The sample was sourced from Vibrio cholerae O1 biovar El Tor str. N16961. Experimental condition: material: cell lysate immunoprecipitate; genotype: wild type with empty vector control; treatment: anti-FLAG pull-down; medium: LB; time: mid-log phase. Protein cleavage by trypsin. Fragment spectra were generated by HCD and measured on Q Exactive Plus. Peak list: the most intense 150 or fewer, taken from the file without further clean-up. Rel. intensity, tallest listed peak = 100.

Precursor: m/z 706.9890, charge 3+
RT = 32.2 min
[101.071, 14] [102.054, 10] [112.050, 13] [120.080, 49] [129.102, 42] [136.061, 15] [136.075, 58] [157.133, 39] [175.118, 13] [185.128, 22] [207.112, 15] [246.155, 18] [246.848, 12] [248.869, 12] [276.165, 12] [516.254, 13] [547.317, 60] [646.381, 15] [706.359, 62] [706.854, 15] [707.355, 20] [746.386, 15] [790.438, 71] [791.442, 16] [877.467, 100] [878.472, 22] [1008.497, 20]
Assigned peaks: imm(E) (102.05); a2 (157.13); y1 (175.12); b2 (185.13); y2 (276.17); b5 (516.25); y5 (547.32); y6 (646.38); y8 (790.44); y8 M+1 (791.44); y9 (877.47); y9 M+1 (878.47); y10 (1008.50)
Top hit: IAAEMVDSM[+15.9949]M[+15.9949]MSGSVSAITR
Chance of being right: 40%
Alternative assignments: IAAEM[+15.9949]VDSMM[+15.9949]MSGSVSAITR (15%); IAAEM[+15.9949]VDSM[+15.9949]MMSGSVSAITR (15%); IAAEMVDSM[+15.9949]MM[+15.9949]SGSVSAITR (5%)
Neutral mass: 2117.945 Da